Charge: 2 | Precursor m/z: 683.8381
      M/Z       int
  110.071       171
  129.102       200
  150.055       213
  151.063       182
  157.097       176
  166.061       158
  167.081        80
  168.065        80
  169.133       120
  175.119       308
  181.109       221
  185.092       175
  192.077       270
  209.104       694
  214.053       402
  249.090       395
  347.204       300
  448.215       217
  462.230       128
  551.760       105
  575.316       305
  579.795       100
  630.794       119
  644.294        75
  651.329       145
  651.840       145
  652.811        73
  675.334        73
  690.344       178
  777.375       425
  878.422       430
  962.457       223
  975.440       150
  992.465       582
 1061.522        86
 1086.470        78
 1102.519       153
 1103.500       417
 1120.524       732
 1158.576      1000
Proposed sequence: AHPVTNAIDGSER
ID confidence: probable
Other possibilities: n/a
Elemental formula: C56H91N19O21; Mass error: -1.5 ppm; Share of listed intensity explained: 30%; Bonds covered: 5 of 12; Protein match: Laminin subunit alpha-3 (LAMA3, Q16787); Protein positions: 113-125; Order not fixed by the main ion series: A1-H2, T5-D9, G10-E12
Fragment matches: H immonium 110.071, y1 175.119, a2 181.109, b2 209.104, y4 448.215, y11²⁺ 579.795, y9 962.457, y10 1061.522, y11 1158.576

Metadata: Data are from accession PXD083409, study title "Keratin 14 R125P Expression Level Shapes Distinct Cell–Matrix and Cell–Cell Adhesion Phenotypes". Sample: Homo sapiens. Conditions of this sample: material: integrin adhesion complexes from keratinocytes; time: 72 h culture; extract: DTBP-crosslinked integrin adhesion complex isolation, in-gel trypsin digestion. Enzyme used for proteolysis: trypsin. Mass spectrometer: Q Exactive HF.